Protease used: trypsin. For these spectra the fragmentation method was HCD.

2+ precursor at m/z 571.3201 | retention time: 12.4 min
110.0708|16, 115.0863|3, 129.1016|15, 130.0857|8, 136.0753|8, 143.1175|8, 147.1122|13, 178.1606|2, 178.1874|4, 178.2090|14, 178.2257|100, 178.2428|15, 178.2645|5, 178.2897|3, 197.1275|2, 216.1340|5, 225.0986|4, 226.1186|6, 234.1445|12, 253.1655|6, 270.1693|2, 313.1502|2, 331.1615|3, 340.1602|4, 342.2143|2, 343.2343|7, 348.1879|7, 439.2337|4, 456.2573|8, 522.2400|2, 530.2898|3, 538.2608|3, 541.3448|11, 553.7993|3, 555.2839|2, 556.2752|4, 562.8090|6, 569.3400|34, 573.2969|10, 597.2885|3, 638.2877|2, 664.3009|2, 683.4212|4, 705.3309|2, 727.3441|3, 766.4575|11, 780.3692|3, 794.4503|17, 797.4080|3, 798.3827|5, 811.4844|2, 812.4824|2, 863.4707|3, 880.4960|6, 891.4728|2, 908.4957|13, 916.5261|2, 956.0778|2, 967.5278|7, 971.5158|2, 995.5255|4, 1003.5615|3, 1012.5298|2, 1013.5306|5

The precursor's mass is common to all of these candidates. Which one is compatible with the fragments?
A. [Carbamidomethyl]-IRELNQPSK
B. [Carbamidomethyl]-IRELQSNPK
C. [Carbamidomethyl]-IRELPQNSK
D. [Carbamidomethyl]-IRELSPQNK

Choice C ([Carbamidomethyl]-IRELPQNSK). b and y ion matches: 8 for A, 6 for B, 10 for C and 6 for D.

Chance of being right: 0.85
Peak assignments: 129.1016 (y1-H2O), 130.0857 (y1-NH3), 143.1175 (a1), 147.1122 (y1), 216.1340 (y2-H2O), 234.1445 (y2), 331.1615 (y3-NH3), 340.1602 (int. PQN), 348.1879 (y3), 439.2337 (b3-NH3), 456.2573 (b3), 541.3448 (a4), 555.2839 (y5-H2O), 556.2752 (y5-NH3), 562.8090 (prec-NH3++), 569.3400 (b4), 573.2969 (y5), 766.4575 (a6), 794.4503 (b6), 797.4080 (y7-H2O), 880.4960 (a7), 891.4728 (b7-NH3), 908.4957 (b7), 967.5278 (a8), 971.5158 (y8), 995.5255 (b8)